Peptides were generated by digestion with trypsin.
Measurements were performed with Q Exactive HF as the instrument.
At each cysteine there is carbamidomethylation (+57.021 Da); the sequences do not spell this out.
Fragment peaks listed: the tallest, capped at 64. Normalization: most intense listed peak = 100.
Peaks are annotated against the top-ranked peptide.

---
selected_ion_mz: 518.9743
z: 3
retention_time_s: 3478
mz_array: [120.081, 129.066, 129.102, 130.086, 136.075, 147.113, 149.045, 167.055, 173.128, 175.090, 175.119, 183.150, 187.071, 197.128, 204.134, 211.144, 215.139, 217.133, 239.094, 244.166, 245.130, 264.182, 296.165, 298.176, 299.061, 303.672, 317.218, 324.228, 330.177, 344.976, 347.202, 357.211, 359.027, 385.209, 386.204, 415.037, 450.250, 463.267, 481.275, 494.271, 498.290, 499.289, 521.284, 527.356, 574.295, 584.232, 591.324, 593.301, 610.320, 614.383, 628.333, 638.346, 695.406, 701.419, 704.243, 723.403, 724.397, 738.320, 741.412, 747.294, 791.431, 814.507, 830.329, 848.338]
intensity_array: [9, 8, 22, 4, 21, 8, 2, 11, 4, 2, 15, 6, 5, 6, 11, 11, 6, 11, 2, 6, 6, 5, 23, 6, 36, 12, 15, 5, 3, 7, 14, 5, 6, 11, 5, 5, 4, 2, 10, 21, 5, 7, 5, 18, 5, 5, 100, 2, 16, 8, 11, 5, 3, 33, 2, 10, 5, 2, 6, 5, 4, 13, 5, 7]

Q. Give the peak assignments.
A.
y1: 147.11
y2: 204.13
y3: 317.22
y5: 527.36
y5²⁺: 264.18
y6: 614.38
y7: 701.42
y8: 814.51
b4: 499.29
b5: 628.33
b6: 741.41
y1-H2O: 129.10
y1-NH3: 130.09
b4-H2O: 481.28
b5-H2O: 610.32
b6-H2O: 723.40
b6-NH3: 724.40
a2: 215.14
internal-SPL: 298.18
internal-PLI: 324.23
internal-ISSP: 385.21
internal-KQE: 386.20

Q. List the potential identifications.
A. EIKQEIISSPLIGK
Conf.: very high
Also possible: none close

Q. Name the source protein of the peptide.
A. PTS system sucrose-specific EIIBCA component (bglP, Q9KJ80), residues 492 to 505 (not unique: other genes encoding it, 1).

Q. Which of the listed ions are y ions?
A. y1, y2, y3, y5, y6, y7 and y8.

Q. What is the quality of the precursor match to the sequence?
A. The calculated m/z equals 518.9749; accordingly, the error equals -1.1 ppm.

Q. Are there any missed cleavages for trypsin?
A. Cleavage was missed after K3, for a total of 1.